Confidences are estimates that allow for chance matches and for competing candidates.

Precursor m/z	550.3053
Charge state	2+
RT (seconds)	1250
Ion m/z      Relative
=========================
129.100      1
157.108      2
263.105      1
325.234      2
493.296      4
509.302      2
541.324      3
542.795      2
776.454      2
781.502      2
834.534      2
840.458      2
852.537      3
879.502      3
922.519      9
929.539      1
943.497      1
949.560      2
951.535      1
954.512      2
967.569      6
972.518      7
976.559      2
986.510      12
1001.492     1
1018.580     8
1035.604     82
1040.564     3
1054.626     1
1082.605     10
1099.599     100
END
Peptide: RPVM(+15.99)PSRQI, probability 90%
Elemental formula: C46H82N16O13S; Share of listed intensity explained: 39%; Backbone bonds with an ion: 2 of 8; Source protein: FAS-associated factor 1 (FAF1, Q9UNN5); Organism: Homo sapiens; Observed mass: 1098.596 Da; Order taken from the database: P2-R7, Q8-I9
Ions assigned:
325.234: a3
776.454: b7-64
840.458: b7
879.502: y8-64
943.497: y8
1099.599: precursor

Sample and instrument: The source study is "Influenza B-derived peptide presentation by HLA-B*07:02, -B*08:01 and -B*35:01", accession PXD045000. This sample is of Homo sapiens origin. Sample conditions: strain: C1R.B*07:02; material: B-lymphoblastoid cells; genotype: transfected with HLA-B*07:02; treatment: uninfected; extract: HLA class I peptides immunopurified with W6/32 antibody; fraction: pool 1. Protease digestion: not performed. Run on Q Exactive.